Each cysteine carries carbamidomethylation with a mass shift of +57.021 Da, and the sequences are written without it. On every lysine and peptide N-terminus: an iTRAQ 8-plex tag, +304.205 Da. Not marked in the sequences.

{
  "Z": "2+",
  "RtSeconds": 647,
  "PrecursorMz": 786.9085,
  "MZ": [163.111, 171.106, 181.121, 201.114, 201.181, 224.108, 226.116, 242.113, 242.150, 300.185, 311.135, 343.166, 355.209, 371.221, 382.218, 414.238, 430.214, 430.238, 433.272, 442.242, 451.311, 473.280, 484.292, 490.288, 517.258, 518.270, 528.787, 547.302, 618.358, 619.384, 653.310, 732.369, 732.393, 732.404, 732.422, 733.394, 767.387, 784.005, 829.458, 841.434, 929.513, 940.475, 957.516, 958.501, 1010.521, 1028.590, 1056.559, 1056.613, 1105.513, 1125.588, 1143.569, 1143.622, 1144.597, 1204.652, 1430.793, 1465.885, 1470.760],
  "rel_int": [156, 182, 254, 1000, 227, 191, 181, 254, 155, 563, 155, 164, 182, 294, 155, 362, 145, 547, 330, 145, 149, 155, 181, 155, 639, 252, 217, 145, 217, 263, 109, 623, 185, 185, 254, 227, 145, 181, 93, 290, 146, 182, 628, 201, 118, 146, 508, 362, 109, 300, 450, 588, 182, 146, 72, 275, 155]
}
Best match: QGGANPQVSPSGLG 99%
Formula: C59[13C]7H109N20[15N]O23; Calculated monoisotopic mass: 1571.8210 Da; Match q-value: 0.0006; Measured neutral mass: 1571.802 Da; Order not shown by the fragments: G3-A4, P10-G14
Explained peaks:
242.11  internal PSG
430.24  y5
433.27  b1
490.29  b2
517.26  y6
618.36  b4
732.39  b5
829.46  b6
841.43  y9
929.51  a7
940.48  b7-NH3
957.52  b7
1056.56  b8
1125.59  b9-H2O
1143.62  b9

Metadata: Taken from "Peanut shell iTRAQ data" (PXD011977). In terms of species, the sample is from Arachis hypogaea. The digestion used trypsin. Data acquired on TripleTOF 5600.